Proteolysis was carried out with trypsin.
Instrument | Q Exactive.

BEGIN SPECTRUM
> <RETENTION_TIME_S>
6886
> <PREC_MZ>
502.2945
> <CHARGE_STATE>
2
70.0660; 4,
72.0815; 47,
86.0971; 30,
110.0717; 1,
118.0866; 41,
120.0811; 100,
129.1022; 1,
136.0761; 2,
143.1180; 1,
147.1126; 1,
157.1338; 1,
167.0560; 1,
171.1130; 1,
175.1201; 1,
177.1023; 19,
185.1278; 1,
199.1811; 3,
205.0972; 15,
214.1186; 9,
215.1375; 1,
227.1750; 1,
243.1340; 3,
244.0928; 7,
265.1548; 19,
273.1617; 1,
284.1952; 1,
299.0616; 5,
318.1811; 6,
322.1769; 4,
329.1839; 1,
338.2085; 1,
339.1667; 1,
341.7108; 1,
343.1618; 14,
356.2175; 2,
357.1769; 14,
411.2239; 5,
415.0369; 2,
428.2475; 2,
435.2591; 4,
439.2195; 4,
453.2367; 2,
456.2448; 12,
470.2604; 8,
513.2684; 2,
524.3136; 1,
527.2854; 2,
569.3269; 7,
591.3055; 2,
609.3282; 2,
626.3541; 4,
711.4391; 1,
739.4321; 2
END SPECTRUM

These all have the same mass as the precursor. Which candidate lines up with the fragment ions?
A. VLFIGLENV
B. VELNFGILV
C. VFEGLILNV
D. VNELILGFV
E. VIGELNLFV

VNELILGFV, candidate D.

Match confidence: 99%
Labelled peaks:
118.0866,y1
265.1548,y2
322.1769,y3
435.2591,y4
214.1186,b2
343.1618,b3
456.2448,b4
569.3269,b5
739.4321,b7
439.2195,b4-NH3
428.2475,a4
711.4391,a7
143.1180,int LG-CO
171.1130,int LG
177.1023,int GF-CO
199.1811,int LI-CO
205.0972,int GF
215.1375,int EL-CO
227.1750,int LI
243.1340,int EL
244.0928,int NE
284.1952,int ILG
318.1811,int LGF
338.2085,int ELI-H2O
339.1667,int NEL-H2O
356.2175,int ELI
357.1769,int NEL
470.2604,int NELI
72.0815,V immonium
86.0971,L/I immonium
120.0811,F immonium